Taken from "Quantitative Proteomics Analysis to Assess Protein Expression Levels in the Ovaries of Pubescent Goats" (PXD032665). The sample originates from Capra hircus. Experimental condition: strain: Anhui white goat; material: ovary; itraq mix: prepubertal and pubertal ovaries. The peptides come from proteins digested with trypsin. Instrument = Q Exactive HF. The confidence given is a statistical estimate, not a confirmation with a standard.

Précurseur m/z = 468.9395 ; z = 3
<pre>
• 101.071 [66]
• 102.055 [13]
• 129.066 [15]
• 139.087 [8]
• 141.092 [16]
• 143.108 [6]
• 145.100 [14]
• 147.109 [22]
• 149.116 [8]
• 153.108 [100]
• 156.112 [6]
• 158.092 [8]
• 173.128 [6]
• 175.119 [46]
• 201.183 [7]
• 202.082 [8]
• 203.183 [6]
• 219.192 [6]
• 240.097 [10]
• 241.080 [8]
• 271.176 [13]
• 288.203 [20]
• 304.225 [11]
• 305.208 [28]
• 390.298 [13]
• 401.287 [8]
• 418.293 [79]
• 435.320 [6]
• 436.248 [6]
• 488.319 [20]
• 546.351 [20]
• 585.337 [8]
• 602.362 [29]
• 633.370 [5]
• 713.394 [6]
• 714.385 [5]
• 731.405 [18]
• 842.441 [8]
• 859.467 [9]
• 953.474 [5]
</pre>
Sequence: (itraq8)-LQQENSILR
Match confidence: 99%
Formula: C53[13C]7H105N18[15N]O19
Theoretical neutral mass: 1403.8039 Da
Error: -5.2 ppm
Matched intensity: 56%
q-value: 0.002
Taxon: Capra hircus
Measured neutral mass: 1403.797 Da
Residues the ladder does not order: none
Ions assigned: 101.07 (imm. Q), 102.06 (imm. E), 158.09 (y1-NH3), 175.12 (y1), 202.08 (internal NS), 271.18 (y2-NH3), 288.20 (y2), 390.30 (a1), 401.29 (y3), 418.29 (b1), 488.32 (y4), 546.35 (b2), 585.34 (y5-NH3), 602.36 (y5), 713.39 (y6-H2O), 731.41 (y6), 842.44 (y7-NH3), 859.47 (y7)